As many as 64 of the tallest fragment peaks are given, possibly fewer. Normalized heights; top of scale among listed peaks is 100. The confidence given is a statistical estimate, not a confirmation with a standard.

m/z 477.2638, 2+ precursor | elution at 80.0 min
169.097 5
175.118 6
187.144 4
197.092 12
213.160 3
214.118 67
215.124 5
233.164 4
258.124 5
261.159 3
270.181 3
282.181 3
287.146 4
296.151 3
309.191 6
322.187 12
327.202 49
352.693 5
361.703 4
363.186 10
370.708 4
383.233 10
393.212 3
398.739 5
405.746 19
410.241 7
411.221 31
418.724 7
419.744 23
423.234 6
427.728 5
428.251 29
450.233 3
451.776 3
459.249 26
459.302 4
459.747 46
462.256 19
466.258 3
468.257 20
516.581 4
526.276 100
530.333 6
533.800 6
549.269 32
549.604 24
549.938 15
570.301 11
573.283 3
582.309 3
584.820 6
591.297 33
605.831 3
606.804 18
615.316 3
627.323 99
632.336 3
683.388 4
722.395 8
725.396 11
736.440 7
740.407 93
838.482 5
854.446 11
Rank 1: VNLTGFFR
How sure: almost certain
Mods: none; Elemental formula: C45H68N12O11; Monoisotopic mass: 952.5131 Da; Stretches of unproven order: G5-F6
Identified fragments:
169.097 5 n/a
175.118 6 y1
187.144 4 n/a
197.092 12 b2-NH3
213.160 3 n/a
214.118 67 b2
215.124 5 b2 iso1
233.164 4 n/a
258.124 5 n/a
261.159 3 n/a
270.181 3 n/a
282.181 3 n/a
287.146 4 n/a
296.151 3 n/a
309.191 6 b3-H2O
322.187 12 y2
327.202 49 b3
352.693 5 n/a
361.703 4 y6-H2O(2+)
363.186 10 n/a
370.708 4 y6(2+)
383.233 10 n/a
393.212 3 n/a
398.739 5 n/a
405.746 19 n/a
410.241 7 b4-H2O
411.221 31 b4-NH3
418.724 7 y7-H2O(2+)
419.744 23 n/a
423.234 6 n/a
427.728 5 y7(2+)
428.251 29 b4
450.233 3 n/a
451.776 3 n/a
459.249 26 n/a
459.302 4 n/a
459.747 46 n/a
462.256 19 n/a
466.258 3 n/a
468.257 20 precursor-H2O(2+)
516.581 4 n/a
526.276 100 y4
530.333 6 n/a
533.800 6 n/a
549.269 32 n/a
549.604 24 n/a
549.938 15 n/a
570.301 11 n/a
573.283 3 n/a
582.309 3 n/a
584.820 6 n/a
591.297 33 n/a
605.831 3 n/a
606.804 18 n/a
615.316 3 b6-NH3
627.323 99 y5
632.336 3 b6
683.388 4 n/a
722.395 8 y6-H2O
725.396 11 n/a
736.440 7 n/a
740.407 93 y6
838.482 5 n/a
854.446 11 y7

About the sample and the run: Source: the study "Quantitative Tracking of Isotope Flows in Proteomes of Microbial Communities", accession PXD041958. Protease used: trypsin. Which instrument and fragmentation? LTQ Orbitrap Velos and CID.